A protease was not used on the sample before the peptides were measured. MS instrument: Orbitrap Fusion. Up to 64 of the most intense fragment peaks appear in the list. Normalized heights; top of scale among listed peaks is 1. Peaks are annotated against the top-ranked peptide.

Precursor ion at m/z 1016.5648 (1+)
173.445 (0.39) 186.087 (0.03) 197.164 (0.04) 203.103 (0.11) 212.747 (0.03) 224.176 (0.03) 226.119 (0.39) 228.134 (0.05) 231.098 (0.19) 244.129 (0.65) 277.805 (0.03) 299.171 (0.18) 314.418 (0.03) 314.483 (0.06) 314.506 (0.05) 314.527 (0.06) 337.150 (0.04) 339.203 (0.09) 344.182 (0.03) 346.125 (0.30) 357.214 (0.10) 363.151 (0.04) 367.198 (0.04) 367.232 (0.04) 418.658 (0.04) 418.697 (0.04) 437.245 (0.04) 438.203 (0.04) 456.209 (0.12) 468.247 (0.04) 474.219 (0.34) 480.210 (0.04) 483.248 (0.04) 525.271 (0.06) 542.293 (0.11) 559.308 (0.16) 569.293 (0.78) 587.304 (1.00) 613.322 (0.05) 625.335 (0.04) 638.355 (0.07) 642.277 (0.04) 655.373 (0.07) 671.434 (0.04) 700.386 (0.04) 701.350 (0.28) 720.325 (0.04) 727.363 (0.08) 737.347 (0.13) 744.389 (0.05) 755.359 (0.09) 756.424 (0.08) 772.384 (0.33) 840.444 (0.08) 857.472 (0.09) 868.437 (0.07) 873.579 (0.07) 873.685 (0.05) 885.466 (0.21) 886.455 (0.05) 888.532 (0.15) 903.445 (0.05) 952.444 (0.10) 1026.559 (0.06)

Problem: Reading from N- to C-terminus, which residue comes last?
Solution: Leucine or isoleucine, L/I.

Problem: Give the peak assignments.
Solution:
- b2, 231.098
- b3, 346.125
- b4, 474.219
- b5, 587.304
- b6, 701.350
- b7, 772.384
- b8, 885.466
- b4-18, 456.209
- b5-18, 569.293
- b7-17, 755.359
- b8-17, 868.437
- a2, 203.103
- a5, 559.308
- a7, 744.389
- a8, 857.472
- NA internal, 186.087
- IN internal, 228.134
- DK internal, 244.129
- INA internal, 299.171
- DKI internal, 357.214

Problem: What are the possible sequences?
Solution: TEDKINALI (almost certain)

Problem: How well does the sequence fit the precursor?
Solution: +2.5 ppm, based on a calculated m/z of 1016.5623.